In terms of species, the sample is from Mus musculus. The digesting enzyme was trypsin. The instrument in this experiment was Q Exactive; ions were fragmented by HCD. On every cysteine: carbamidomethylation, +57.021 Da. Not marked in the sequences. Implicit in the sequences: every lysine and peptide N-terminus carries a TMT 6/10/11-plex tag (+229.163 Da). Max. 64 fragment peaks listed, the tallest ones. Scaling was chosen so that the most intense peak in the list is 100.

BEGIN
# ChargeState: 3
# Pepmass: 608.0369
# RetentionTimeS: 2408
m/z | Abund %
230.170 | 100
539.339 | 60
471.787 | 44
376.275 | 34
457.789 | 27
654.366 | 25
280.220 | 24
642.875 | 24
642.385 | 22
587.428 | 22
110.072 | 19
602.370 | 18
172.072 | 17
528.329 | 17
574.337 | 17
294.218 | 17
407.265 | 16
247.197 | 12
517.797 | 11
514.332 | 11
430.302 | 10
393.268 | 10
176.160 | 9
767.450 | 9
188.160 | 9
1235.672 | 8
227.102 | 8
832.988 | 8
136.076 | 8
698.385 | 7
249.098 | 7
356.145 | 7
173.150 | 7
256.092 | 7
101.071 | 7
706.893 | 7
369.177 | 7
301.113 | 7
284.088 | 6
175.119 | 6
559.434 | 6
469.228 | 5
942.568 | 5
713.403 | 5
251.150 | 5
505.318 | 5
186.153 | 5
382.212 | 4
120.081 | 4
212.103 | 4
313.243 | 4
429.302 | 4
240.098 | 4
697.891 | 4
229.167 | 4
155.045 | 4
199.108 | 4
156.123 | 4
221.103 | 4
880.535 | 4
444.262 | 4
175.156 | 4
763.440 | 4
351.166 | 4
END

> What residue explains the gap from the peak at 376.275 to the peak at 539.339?
The observed gap, 163.064, agrees with the residue mass of tyrosine (Y), 163.063.

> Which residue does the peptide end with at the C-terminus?
It is lysine (K).

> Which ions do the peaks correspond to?
376.275 → y_1 +K
539.339 → y_2 +Y
654.366 → y_3 +D
767.450 → y_4 +I
880.535 → y_5 +L
1235.672 → y_8 +PEE
587.428 → b_1 +K
294.218 → b_1++
407.265 → b_3++ +PE
942.568 → b_4 +E
471.787 → b_4++
528.329 → b_5++ +L
642.385 → b_7++ +ID
559.434 → a_1
356.145 → internal PEE
469.228 → internal PEEL
136.076 → Imm-Y
230.170 → intact tag

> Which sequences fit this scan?
KPEELIDYK
Reliability: confident

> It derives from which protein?
Nucleoside diphosphate kinase B (Nme2, Q01768), residues 135 to 143 (not unique: other genes encoding it, 1).